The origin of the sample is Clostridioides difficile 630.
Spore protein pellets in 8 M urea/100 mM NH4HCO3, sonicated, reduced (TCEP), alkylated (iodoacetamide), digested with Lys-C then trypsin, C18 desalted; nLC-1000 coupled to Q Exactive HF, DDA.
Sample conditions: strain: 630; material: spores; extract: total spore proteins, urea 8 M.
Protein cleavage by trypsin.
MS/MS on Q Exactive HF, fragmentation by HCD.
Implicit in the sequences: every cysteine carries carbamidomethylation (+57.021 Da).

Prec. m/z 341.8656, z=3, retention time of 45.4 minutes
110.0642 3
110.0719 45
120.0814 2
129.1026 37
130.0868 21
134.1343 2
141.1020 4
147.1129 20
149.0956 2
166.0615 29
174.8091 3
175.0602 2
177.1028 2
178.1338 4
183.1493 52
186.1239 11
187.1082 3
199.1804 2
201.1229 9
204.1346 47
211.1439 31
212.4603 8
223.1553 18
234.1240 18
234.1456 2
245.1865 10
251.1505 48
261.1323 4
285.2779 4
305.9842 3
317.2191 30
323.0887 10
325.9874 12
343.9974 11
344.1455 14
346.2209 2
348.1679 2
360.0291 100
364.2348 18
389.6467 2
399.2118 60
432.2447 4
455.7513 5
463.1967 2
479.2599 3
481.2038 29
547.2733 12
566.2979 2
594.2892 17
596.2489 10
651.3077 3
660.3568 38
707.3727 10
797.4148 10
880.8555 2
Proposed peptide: IIHLDDIGK 99%
Formula: C46H78N12O14
Monoisotopic mass: 1022.5760 Da
Mass error: -1.0 ppm
Share of listed intensity explained: 49%
Order not shown by the fragments: none
Interpreted peaks: 110.0719: imm H, 129.1026: y(1)-H2O, 130.0868: y(1)-NH3, 147.1129: y(1), 186.1239: y(2)-H2O, 187.1082: y(2)-NH3, 199.1804: a(2), 204.1346: y(2), 317.2191: y(3), 344.1455: internal-LDD, 346.2209: b(3)-H2O, 364.2348: b(3), 399.2118: y(7)^2, 432.2447: y(4), 455.7513: y(8)^2, 479.2599: internal-IHLD, 481.2038: internal-HLDD, 547.2733: y(5), 660.3568: y(6), 707.3727: b(6), 797.4148: y(7)